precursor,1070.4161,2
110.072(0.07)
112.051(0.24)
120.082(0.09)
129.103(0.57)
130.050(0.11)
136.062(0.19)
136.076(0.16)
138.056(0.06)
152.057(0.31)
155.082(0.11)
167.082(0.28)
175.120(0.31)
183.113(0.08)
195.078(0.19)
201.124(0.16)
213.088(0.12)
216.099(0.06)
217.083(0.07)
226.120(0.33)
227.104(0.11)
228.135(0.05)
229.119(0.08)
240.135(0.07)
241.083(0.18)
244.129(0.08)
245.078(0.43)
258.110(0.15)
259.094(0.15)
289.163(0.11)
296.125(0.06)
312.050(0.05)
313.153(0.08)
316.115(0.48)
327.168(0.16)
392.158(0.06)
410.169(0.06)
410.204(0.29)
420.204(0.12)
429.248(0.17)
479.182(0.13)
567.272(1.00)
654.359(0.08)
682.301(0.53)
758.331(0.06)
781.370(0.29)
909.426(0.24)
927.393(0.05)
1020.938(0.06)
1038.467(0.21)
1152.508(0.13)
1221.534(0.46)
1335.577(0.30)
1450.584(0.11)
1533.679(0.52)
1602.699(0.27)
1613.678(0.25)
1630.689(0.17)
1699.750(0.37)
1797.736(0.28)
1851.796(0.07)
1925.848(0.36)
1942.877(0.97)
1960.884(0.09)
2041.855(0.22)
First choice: KDPS[Phospho]PTNS[Phospho]NEQVDFMNR at M+1 (very high, 99%)
Elemental formula: C81H129N25O37P2S | Bond coverage: 10 of 16 | Protein: b(0,+)-type amino acid transporter 1 (A0A913X7I4) | Species: Exaiptasia diaphana | Order taken from the database: K1-D2, P3-S8
Peak annotations:
120.082	imm(F)
175.120	y1
226.120	b2-H2O
227.104	b2-NH3
244.129	b2
289.163	y2
313.153	internal PTN
410.204	b4-H3PO4
420.204	y3
567.272	y4
682.301	y5
781.370	y6
909.426	y7
1020.938	prec-H3PO4^2
1038.467	y8
1152.508	y9
1221.534	y10-H3PO4
1335.577	y11-H3PO4
1533.679	y13-H3PO4
1797.736	y15-H3PO4

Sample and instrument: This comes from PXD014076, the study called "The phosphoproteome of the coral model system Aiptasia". The sample was prepared from Exaiptasia diaphana. Phosphoproteomics of the sea anemone Aiptasia comparing aposymbiotic (symbiont-free) and symbiotic anemones. Recorded for this sample: material: whole anemones; extract: TiO2 phosphopeptide enrichment after high pH fractionation. Protease for the digest: trypsin. These are deconvoluted peaks, so an ion of higher charge, the precursor included, can appear at its 1+ m/z.